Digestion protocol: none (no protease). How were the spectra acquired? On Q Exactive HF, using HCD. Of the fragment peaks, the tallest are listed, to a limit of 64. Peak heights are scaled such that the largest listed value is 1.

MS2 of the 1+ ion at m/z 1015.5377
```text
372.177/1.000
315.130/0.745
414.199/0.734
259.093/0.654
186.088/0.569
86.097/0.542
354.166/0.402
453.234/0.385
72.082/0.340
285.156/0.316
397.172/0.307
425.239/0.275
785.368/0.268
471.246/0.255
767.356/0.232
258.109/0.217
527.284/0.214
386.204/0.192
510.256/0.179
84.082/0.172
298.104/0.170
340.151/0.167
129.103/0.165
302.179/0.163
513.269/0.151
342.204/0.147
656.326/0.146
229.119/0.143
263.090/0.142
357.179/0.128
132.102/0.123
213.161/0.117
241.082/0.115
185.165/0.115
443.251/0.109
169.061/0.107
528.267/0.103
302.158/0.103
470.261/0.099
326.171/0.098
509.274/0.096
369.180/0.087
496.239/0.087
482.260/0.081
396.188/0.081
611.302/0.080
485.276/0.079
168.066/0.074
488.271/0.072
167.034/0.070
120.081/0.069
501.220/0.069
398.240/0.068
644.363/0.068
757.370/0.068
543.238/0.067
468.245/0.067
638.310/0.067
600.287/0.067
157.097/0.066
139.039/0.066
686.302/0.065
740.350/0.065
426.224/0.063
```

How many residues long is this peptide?
The peptide is 9 residues long.

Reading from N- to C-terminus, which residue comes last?
It is leucine or isoleucine (L/I).

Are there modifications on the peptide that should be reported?
Nope.

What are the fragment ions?
72.08 = Imm-V, 86.10 = Imm-L/I, 132.10 = y1+, 213.16 = y2-H2O+, 259.09 = b2+, 285.16 = internal VGQ, 315.13 = internal GQE, 342.20 = y3-H2O+, 357.18 = internal QEV, 372.18 = b3+, 398.24 = internal LVGQ, 414.20 = internal VGQE, 443.25 = a4+, 453.23 = b4-H2O+, 470.26 = y4-H2O+, 471.25 = b4+, 488.27 = y4+, 510.26 = b5-H2O+, 527.28 = y5-H2O+, 528.27 = b5+, 638.31 = b6-H2O+, 644.36 = y6+, 656.33 = b6+, 757.37 = a7+, 767.36 = b7-H2O+, 785.37 = b7+

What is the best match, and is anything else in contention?
#1 EELVGQEVL (99%)

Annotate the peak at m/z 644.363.
The peak at m/z 644.363 is assigned to y6+, which represents the last 6 residues (VGQEVL), charge 1+.

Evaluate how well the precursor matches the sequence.
The theoretical value, m/z 1015.5306, yields a relative error of +7.0 ppm.

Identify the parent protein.
Phospholipase A and acyltransferase 3 (PLAAT3, P53816), residues 97 to 105.

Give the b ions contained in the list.
b2, b3, b4, b5, b6 and b7.